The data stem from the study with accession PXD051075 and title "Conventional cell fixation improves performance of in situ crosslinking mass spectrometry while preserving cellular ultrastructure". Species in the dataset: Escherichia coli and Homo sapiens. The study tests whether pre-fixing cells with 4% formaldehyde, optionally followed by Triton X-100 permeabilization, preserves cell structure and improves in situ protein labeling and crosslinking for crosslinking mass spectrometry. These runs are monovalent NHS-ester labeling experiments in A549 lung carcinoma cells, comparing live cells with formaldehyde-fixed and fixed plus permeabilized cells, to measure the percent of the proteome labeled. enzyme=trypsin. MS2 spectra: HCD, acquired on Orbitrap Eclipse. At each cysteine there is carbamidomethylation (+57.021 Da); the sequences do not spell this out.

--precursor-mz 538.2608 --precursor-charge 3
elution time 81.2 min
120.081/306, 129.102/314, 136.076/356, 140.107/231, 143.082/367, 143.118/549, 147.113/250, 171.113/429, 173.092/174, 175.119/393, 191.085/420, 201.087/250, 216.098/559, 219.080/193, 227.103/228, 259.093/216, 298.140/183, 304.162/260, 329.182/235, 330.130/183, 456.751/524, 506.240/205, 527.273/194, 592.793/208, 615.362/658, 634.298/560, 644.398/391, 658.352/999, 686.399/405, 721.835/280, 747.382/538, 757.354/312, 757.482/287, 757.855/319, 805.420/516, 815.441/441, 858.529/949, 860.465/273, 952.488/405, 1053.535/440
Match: VAEEMTFFPKEER 99%
Error: +0.2 ppm | Intensity explained: 39% | Backbone bonds with an ion: 9 of 12 | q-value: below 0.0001 | Protein's organism: Homo sapiens
Peak labels: 120.081 = F immonium, 143.118 = a2+, 171.113 = b2+, 175.119 = y1+, 304.162 = y2+, 330.130 = int. AEE, 527.273 = y8++, 592.793 = y9++, 658.352 = y5+, 721.835 = y11++, 757.354 = y12++, 757.855 = y12++ M+1, 805.420 = y6+, 952.488 = y7+, 1053.535 = y8+